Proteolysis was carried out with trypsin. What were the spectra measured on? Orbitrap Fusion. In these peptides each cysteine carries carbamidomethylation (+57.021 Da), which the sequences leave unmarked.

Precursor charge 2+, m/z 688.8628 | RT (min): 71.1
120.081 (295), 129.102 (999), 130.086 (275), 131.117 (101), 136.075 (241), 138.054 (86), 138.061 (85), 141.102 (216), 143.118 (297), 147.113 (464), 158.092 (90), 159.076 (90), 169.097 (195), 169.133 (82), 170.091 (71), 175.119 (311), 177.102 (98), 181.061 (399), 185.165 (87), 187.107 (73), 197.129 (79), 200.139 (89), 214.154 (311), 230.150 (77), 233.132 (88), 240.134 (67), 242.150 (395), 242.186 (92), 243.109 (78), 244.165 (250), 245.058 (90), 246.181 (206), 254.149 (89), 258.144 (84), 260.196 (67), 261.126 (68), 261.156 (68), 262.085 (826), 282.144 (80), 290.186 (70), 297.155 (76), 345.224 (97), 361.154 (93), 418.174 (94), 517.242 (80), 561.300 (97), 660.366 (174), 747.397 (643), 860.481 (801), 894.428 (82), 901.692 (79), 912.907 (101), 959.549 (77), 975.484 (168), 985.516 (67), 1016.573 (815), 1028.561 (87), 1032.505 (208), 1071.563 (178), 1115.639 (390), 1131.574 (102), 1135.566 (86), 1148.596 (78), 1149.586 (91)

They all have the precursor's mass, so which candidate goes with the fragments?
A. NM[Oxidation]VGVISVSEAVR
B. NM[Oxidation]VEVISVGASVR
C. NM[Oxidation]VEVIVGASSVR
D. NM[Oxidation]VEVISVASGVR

Candidate A.

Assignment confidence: 0.99
Fragment ions: 158.092 -> y1-NH3, 175.119 -> y1, 245.058 -> b2-NH3, 262.085 -> b2, 297.155 -> b3-CH4SO, 345.224 -> y3, 361.154 -> b3, 418.174 -> b4, 517.242 -> b5, 561.300 -> y5, 660.366 -> y6, 747.397 -> y7, 860.481 -> y8, 959.549 -> y9, 1016.573 -> y10, 1032.505 -> b10, 1115.639 -> y11